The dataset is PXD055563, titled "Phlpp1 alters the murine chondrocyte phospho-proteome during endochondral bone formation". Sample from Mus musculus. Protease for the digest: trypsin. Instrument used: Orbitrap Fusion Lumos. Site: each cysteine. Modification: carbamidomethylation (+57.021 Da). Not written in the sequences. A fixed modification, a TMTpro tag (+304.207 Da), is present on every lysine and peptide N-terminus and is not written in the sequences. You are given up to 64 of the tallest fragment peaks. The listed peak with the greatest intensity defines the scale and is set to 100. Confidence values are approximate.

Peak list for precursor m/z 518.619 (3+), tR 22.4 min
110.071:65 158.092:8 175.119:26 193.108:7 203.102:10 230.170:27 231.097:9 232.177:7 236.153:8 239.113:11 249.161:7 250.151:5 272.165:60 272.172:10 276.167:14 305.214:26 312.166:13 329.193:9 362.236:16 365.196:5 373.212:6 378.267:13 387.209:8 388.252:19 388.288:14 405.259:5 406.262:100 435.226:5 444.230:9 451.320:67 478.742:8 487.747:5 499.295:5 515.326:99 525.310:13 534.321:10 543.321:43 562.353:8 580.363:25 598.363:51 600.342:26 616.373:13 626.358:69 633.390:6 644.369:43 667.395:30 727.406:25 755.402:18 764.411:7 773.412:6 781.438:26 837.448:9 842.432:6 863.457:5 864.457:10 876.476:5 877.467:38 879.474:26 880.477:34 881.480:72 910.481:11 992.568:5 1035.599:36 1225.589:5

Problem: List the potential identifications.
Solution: THTENSEK
ID confidence: high

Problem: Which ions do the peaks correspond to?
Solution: 110.071 immonium H | 203.102 int(TE-CO) | 231.097 int(TE) | 239.113 int(HT) | 272.165 b2^2+ | 305.214 whole tag | 378.267 a1 | 387.209 b4^2+ | 406.262 b1 | 435.226 b5-H2O^2+ | 444.230 b5^2+ | 451.320 y1 | 478.742 b6-H2O^2+ | 487.747 b6^2+ | 515.326 a2 | 525.310 b2-H2O | 543.321 b2 | 562.353 y2-H2O | 580.363 y2 | 616.373 a3 | 626.358 b3-H2O | 644.369 b3 | 667.395 y3 | 755.402 b4-H2O | 764.411 y4-NH3 | 773.412 b4 | 781.438 y4 | 910.481 y5

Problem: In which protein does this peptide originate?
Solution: Golgi resident protein GCP60 (Acbd3, Q8BMP6), residues 337 to 344.